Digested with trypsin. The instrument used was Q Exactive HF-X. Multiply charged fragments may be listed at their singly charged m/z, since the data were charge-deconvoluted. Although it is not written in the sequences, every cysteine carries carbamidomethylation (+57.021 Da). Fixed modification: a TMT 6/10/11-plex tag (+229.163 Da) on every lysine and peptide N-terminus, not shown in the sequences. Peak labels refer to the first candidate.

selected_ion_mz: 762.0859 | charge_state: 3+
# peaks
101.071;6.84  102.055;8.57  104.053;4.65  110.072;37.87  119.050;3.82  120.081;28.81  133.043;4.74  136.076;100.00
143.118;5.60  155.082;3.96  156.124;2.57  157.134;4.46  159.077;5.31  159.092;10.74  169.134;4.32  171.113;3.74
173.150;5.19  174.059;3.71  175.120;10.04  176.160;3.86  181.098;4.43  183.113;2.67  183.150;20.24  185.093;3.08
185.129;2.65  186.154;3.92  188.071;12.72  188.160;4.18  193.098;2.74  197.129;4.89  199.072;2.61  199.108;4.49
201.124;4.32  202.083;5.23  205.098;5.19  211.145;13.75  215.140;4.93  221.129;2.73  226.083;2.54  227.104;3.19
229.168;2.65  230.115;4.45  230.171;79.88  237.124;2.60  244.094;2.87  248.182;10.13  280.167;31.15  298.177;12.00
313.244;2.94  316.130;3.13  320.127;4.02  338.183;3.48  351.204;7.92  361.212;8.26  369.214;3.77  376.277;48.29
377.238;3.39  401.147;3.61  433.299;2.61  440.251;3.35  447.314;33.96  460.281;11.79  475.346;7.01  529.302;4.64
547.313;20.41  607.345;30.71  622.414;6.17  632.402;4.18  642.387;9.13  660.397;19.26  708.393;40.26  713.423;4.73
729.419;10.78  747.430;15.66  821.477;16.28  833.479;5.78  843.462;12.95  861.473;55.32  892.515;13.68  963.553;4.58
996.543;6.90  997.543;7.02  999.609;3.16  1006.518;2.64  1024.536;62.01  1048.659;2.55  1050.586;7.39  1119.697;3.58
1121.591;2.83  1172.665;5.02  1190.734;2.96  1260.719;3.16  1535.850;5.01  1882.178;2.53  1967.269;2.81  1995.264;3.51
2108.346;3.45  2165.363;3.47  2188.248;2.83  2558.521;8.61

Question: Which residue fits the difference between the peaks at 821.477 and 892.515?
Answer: The spacing comes out at 71.038. That corresponds to alanine (A), residue mass 71.037.

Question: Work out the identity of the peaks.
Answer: y1 = 376.277, y2 = 447.314, y3 = 607.345, y4 = 708.393, y5 = 821.477, y6 = 892.515, y7 = 963.553, y8 = 1050.586, y10 = 1260.719, b1 = 361.212, b2 = 460.281, b3 = 547.313, b4 = 660.397, b5 = 747.430, b6 = 861.473, b7 = 1024.536, b8 = 1121.591, b3-H2O = 529.302, b4-H2O = 642.387, b5-H2O = 729.419, b6-H2O = 843.462, b7-H2O = 1006.518, a4 = 632.402, a6 = 833.479, a7 = 996.543, internal AL-CO = 157.134, internal SA = 159.077, internal SI-H2O = 183.113, internal PL-CO = 183.150, internal AL = 185.129, internal LT-H2O = 197.129, internal SI = 201.124, internal SN = 202.083, internal PL = 211.145, internal LT = 215.140, internal SAA = 230.115, internal PLS-H2O = 280.167, internal PLS = 298.177, internal PLSA = 369.214, internal PLSAA = 440.251, Imm-M = 104.053, Imm-C(cam) = 133.043, Imm-Y = 136.076, tag ion = 230.171, a7 M+1 = 997.543

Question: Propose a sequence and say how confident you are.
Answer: MVSISNYPLSAALTCAK
Probability correct: 0.99

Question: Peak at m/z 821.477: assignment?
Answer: The ion observed at m/z 821.477 is y5. It represents the last 5 residues (LTCAK), charge 1+.

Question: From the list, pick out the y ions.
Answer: y1, y2, y3, y4, y5, y6, y7, y8 and y10.

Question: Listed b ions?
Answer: b1, b2, b3, b4, b5, b6, b7 and b8.

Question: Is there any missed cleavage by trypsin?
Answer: Missed sites: 0.